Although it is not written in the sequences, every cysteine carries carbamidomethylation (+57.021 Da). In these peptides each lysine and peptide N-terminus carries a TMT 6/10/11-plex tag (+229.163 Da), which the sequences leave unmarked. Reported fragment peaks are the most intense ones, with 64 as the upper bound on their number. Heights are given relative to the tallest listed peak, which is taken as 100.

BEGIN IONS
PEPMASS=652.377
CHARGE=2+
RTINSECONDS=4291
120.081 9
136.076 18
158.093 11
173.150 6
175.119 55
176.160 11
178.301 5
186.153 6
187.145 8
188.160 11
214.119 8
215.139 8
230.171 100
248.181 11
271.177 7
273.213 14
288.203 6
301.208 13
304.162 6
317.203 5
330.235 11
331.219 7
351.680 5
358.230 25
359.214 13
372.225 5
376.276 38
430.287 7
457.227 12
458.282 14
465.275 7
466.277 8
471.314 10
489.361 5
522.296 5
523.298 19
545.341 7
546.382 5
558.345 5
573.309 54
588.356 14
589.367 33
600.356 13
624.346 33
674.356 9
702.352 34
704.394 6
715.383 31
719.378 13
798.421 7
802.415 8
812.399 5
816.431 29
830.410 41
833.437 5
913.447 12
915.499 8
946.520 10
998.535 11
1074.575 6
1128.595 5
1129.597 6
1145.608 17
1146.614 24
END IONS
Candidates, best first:
* QLEDTVTLR, probability 0.99
Chemical formula: C53[13C]4H99N14[15N]O19; Theoretical neutral mass: 1302.7346 Da; From protein: Serine/threonine-protein kinase MRCK beta (Cdc42bpb, Q7TT50); Protein positions: 510-518; Organism: Mus musculus; Measured neutral mass: 1302.739 Da; Residues whose order the peaks leave open: none
Assigned peaks: 175.119 y_1, 288.203 y_2, 589.367 y_5, 704.394 y_6, 833.437 y_7, 946.520 y_8, 358.230 b_1, 471.314 b_2, 600.356 b_3, 715.383 b_4, 816.431 b_5, 915.499 b_6, 158.093 y_1-NH3, 271.177 y_2-NH3, 372.225 y_3-NH3, 798.421 b_5-H2O, 998.535 b_7-H2O, 330.235 a_1, 230.171 intact tag

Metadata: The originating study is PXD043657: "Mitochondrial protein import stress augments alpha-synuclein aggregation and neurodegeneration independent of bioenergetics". The specimen is from Mus musculus. Sample details: material: spinal cord, Triton X-100 insoluble fraction; extract: 0.5% Triton X-100 insoluble fraction. Proteins were cut into peptides with trypsin. MS used: Orbitrap Fusion Lumos.